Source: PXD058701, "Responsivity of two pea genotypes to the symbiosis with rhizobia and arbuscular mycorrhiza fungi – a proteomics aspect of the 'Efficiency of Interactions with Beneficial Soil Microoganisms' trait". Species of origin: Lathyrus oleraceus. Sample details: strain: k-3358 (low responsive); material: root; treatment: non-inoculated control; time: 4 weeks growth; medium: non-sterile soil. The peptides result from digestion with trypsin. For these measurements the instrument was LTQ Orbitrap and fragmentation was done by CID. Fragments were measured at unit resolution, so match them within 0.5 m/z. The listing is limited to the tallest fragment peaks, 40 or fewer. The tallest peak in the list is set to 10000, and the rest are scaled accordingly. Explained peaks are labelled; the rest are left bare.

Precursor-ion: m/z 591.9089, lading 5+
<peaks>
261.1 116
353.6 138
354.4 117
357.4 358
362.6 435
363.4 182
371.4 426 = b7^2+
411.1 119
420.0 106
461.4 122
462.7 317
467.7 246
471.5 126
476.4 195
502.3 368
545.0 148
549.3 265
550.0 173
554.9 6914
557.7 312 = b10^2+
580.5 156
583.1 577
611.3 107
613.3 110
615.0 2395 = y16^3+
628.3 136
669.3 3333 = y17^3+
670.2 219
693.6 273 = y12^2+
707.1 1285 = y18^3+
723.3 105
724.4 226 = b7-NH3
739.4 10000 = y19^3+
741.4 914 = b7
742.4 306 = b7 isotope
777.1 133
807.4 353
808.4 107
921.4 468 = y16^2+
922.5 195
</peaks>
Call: AKQEGNLPLYGFHDPEAFVNSIQKPR, probable
Intensity explained: 61% | From protein: 6-phosphogluconate dehydrogenase, decarboxylating (KIW84_035858, A0A9D4Y793) | Precursor neutral mass: 2954.508 Da